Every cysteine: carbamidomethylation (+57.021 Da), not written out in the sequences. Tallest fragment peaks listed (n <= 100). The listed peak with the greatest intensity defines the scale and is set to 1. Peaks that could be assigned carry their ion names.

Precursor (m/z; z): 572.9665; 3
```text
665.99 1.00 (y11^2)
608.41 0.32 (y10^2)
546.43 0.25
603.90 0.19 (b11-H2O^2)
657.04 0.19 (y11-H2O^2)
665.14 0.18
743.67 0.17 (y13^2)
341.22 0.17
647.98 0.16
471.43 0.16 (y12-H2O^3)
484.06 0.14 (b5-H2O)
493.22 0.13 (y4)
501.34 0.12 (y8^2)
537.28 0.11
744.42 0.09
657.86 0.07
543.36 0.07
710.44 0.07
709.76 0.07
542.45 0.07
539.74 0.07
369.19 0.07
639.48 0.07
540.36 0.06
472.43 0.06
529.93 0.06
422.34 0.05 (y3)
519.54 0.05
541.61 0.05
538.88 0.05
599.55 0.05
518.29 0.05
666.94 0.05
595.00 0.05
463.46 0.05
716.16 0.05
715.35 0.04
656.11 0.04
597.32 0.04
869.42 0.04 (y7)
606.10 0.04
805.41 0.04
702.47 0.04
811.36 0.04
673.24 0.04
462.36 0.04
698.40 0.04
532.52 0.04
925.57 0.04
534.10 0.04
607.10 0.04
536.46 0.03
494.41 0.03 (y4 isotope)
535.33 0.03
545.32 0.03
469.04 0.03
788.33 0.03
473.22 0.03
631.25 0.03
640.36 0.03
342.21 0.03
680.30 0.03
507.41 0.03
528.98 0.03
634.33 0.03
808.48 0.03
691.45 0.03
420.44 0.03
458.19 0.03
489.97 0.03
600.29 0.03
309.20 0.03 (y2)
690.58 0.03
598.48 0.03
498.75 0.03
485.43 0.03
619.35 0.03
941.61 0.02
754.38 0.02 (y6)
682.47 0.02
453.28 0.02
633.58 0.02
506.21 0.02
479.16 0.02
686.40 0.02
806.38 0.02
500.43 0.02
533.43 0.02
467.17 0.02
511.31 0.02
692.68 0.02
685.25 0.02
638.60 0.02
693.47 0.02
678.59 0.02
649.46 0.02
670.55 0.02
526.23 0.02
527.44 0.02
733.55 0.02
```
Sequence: ETGVDLTK(+4.03)DNM(+15.99)ALQR(+6.02)
Conf.: near certain, 99%
Mods: a SILAC label on K8, oxidation on M11 and a heavy SILAC label on R15
Formula: C63[13C]6H115[2H]4N21O27S
Matched intensity: 40%
Backbone bonds with an ion: 9 of 14
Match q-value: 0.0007
Taxon: Homo sapiens
Measured neutral mass: 1715.878 Da
Order not shown by the fragments: E1-T2, G3-V4, L6-T7, N10-M11, Q14-R15

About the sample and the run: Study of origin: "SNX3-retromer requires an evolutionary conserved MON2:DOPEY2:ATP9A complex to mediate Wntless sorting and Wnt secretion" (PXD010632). In terms of species, the sample is from Homo sapiens. The sample: strain: RPE-1; material: cell lysate; extract: GFP nanotrap immunoprecipitation; silac channels: GFP (light), GFP-SNX3 (medium), GFP-SNX12 (heavy). The enzyme used for digestion was trypsin. Note that the data were acquired on LTQ Orbitrap Velos with CID fragmentation. Fragment m/z values are accurate only to about 0.5.